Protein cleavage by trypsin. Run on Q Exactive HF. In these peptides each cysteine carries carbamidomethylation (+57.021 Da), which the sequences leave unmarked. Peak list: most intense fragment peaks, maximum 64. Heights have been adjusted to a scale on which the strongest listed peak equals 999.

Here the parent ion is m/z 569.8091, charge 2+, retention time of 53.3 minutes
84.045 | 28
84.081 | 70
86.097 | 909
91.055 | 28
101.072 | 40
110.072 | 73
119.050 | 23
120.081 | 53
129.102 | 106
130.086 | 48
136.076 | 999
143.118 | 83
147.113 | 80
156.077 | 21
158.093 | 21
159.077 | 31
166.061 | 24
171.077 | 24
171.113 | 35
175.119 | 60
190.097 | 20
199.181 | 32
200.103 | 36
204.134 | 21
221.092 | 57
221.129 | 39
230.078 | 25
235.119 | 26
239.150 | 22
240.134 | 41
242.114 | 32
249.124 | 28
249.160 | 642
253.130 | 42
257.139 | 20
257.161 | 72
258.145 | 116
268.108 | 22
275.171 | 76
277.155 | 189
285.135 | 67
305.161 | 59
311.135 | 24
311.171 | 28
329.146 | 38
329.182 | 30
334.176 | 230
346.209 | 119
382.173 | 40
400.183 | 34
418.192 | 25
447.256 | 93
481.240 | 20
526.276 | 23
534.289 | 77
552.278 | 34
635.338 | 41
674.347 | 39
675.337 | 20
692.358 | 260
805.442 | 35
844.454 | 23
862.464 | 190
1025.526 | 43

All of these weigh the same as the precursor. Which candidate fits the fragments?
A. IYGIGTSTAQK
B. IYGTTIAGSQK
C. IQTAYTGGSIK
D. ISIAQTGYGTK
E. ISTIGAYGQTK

A.

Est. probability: 99%
Identified fragments:
136.076 → Imm-Y
86.097 → Imm-L/I
249.160 → a2
692.358 → b7
334.176 → b3
862.464 → y9
277.155 → b2
346.209 → y3
258.145 → y2-NH3
129.102 → y1-H2O
447.256 → b4
143.118 → int. GI-CO
147.113 → y1
534.289 → y5
275.171 → y2
257.161 → y2-H2O
84.081 → Imm-K-NH3
221.092 → int. YG
130.086 → y1-NH3
1025.526 → y10
635.338 → y6
101.072 → Imm-Q
674.347 → b7-H2O
200.103 → int. AQ
171.113 → int. GI
805.442 → y8
159.077 → int. GT
329.182 → y3-NH3
84.045 → Imm-Q-NH3
844.454 → y9-H2O
675.337 → y7-NH3